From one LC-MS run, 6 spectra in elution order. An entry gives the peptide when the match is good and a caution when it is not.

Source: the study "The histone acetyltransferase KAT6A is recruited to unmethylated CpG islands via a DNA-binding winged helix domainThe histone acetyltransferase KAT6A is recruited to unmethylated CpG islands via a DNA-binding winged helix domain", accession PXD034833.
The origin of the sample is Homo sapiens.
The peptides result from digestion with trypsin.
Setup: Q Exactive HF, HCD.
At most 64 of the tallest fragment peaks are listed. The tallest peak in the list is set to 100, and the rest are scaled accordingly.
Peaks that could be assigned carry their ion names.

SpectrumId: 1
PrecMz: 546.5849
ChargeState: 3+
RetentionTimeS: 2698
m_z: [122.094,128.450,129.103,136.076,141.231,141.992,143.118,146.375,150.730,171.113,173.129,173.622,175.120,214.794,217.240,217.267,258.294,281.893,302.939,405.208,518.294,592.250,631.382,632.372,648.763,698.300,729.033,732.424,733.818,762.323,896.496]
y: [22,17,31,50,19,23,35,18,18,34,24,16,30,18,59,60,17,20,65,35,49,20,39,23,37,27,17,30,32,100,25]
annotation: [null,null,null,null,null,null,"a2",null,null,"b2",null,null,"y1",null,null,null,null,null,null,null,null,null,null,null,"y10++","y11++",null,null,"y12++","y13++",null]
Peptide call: IGAVNC(cam)GDDRMLC(cam)R at M+1 (prob. 90%)

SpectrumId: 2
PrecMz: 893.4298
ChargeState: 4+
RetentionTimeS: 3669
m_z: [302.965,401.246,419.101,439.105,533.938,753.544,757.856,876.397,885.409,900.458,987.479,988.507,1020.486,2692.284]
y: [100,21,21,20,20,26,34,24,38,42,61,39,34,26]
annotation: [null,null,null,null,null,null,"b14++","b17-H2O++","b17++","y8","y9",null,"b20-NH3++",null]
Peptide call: MIEDAIRSHSESASPSALSSSPNNLSPTGWSQPK at M+2 (prob. 45%); or MIEDAIRSHSESASPSALSSSPN(deam)NLSPTGWSQPK at M+1 (prob. 5%); or MIEDAIRSHSESASPSALSSSPNN(deam)LSPTGWSQPK at M+1 (prob. 5%)
The extra dalton could be deamidation or an isotope peak.

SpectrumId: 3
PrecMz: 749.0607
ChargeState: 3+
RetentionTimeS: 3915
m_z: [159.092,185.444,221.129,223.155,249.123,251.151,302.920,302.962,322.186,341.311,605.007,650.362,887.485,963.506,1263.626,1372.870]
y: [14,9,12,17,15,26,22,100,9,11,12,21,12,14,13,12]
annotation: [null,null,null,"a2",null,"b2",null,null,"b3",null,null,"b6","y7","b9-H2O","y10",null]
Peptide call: HLALSQPFSFTQQDMPKLR at M+1 (prob. 90%)

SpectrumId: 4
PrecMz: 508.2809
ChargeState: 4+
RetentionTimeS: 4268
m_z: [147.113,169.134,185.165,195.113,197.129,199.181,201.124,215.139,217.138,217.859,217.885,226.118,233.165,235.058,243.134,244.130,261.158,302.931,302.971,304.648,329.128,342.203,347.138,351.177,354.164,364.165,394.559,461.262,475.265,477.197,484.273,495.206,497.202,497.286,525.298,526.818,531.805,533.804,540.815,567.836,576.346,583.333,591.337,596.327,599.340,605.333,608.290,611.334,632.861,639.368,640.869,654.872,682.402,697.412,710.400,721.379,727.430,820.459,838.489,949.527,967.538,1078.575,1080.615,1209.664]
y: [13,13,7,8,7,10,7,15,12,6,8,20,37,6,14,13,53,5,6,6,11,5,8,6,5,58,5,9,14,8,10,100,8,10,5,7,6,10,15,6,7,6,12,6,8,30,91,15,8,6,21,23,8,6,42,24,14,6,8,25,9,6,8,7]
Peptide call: none found

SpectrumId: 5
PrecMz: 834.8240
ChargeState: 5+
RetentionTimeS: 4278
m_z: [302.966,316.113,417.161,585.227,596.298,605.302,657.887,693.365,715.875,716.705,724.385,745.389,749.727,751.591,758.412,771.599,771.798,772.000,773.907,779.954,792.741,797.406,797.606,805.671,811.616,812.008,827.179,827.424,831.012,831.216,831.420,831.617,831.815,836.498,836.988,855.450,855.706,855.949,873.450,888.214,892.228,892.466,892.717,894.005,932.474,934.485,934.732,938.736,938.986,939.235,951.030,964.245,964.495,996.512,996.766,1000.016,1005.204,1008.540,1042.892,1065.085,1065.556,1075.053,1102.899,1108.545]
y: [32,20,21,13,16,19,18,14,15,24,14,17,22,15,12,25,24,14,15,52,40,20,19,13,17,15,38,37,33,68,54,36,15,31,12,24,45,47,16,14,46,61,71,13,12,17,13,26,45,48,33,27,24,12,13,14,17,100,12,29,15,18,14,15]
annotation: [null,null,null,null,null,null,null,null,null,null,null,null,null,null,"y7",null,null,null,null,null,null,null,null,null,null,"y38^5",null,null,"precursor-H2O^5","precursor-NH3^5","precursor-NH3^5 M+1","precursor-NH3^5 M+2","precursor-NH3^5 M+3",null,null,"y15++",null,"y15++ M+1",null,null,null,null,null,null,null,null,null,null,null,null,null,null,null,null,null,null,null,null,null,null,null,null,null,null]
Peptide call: IM(ox)LSGAGALTPQDIQ(deam)ALAYGLC(cam)PTQPERAQELLNEAVGR at M+1 (prob. 10%); or IM(ox)LSGAGALTPQ(deam)DIQALAYGLC(cam)PTQPERAQELLNEAVGR at M+1 (prob. 10%); or IM(ox)LSGAGALTPQDIQALAYGLC(cam)PTQ(deam)PERAQELLNEAVGR at M+1 (prob. 5%); or IM(ox)LSGAGALTPQDIQALAYGLC(cam)PTQPERAQ(deam)ELLNEAVGR at M+1 (prob. 5%)

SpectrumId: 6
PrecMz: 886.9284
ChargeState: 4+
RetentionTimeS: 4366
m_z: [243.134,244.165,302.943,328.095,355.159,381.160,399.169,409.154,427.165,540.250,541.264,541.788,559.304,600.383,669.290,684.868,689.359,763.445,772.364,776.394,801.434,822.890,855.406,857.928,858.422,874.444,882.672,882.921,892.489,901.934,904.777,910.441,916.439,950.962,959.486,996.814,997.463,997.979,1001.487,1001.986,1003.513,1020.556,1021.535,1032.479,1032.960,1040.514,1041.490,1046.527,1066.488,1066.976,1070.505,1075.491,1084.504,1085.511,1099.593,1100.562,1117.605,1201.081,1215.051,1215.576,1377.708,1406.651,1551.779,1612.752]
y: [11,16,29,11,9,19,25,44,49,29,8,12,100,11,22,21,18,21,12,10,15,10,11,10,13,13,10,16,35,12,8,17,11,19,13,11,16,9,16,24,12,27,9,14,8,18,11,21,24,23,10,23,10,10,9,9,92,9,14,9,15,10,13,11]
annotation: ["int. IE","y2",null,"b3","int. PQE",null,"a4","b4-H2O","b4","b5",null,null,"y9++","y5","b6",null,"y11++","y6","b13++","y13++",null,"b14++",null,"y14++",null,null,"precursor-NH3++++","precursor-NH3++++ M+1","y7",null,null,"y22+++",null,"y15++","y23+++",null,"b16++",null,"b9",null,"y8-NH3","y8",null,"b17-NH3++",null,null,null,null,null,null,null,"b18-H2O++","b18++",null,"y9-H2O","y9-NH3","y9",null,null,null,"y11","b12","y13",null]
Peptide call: C(pyrocam)PSVIEFGKYEIHTWYSSPYPQEYSRLPK (prob. 70%)